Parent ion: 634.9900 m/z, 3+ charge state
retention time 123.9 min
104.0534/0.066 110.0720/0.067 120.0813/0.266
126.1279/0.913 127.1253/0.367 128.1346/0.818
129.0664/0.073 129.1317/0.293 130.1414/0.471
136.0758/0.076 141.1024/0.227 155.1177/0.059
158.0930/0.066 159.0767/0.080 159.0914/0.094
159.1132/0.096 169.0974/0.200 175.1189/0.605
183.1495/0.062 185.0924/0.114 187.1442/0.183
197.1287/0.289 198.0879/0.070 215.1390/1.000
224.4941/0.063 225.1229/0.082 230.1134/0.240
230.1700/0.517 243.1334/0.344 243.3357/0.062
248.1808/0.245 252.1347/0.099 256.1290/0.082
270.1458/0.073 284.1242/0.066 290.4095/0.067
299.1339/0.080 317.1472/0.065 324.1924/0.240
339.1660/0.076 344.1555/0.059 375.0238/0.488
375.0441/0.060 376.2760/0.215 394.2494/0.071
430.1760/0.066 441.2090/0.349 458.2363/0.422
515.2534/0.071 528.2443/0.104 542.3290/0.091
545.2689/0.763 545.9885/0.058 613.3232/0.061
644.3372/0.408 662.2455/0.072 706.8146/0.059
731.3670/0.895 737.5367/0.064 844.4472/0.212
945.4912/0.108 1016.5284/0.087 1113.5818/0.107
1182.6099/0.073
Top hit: EIVMTQSPATLSVSPGER selected as M+1 [about even, 55%]; EIVMTQ[Deamidated]SPATLSVSPGER [less likely, 35%]
A deamidated peptide is hard to tell from a heavier isotope of the unmodified one.
Measured neutral mass: 1901.948 Da (M+1 peak)
Identified fragments (first sequence): M immonium 104.05; int PA-CO 141.10; y1-NH3 158.09; int PA 169.10; y1 175.12; int SP 185.09; a2 215.14; b2-H2O 225.12; int TQ 230.11; b2 243.13; int PAT-H2O 252.13; int SPA 256.13; int PAT 270.15; int PGE 284.12; int TQS-H2O 299.13; int TQS 317.15; b3-H2O 324.19; y3-NH3 344.16; y4-NH3 441.21; y4 458.24; y5-NH3 528.24; y5 545.27; y6 644.34; y7 731.37; y8 844.45; y9 945.49; y10 1016.53; y11 1113.58; y12-H2O 1182.61

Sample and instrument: Derived from Homo sapiens. The sample: material: induced sputum supernatant. Fragmentation by HCD.